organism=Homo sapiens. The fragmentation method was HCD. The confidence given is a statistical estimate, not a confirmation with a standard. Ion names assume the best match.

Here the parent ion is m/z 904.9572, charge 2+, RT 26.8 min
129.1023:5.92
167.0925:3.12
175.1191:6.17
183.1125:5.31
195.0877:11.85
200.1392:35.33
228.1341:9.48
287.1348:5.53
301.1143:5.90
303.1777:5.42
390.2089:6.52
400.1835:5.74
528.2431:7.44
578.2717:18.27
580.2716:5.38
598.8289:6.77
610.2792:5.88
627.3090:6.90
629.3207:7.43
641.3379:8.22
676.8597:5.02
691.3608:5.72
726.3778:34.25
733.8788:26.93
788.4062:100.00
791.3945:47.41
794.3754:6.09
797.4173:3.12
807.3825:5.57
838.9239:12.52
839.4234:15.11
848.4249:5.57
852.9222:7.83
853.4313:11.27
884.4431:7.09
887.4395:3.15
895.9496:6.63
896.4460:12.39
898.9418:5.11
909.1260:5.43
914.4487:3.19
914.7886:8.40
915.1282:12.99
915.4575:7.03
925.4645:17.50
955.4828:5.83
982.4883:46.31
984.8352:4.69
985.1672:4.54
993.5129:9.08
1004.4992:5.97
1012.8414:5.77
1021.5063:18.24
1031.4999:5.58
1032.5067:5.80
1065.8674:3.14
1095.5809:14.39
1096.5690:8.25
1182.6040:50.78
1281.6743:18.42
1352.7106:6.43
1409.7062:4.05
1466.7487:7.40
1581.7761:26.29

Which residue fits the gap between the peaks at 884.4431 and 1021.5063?
The gap comes to 137.0632. The residue that fits is histidine (H), residue mass 137.0589.

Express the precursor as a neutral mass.
1807.900 Da, calculated as (m/z − 1.00728) × 2.

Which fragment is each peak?
167.0925 is int GH-28, 175.1191 is y1, 195.0877 is int GH, 200.1392 is a2, 228.1341 is b2, 301.1143 is int N[Deamidated]GGA, 303.1777 is y3, 390.2089 is y4, 400.1835 is b4, 528.2431 is b6, 578.2717 is y6, 610.2792 is b7-17, 627.3090 is b7, 641.3379 is y13(2+), 676.8597 is y14(2+), 691.3608 is y7, 733.8788 is y16(2+), 788.4062 is y8, 791.3945 is y17(2+), 838.9239 is y18-18(2+), 839.4234 is y18-17(2+), 884.4431 is b10, 895.9496 is precursor-18(2+), 896.4460 is precursor-17(2+), 925.4645 is y9, 982.4883 is y10, 993.5129 is a11, 1021.5063 is b11, 1095.5809 is y11, 1182.6040 is y12, 1281.6743 is y13, 1352.7106 is y14, 1466.7487 is y16, 1581.7761 is y17

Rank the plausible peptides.
NIN[Deamidated]GGAVSLGHPIGMSGAR
How sure: 0.99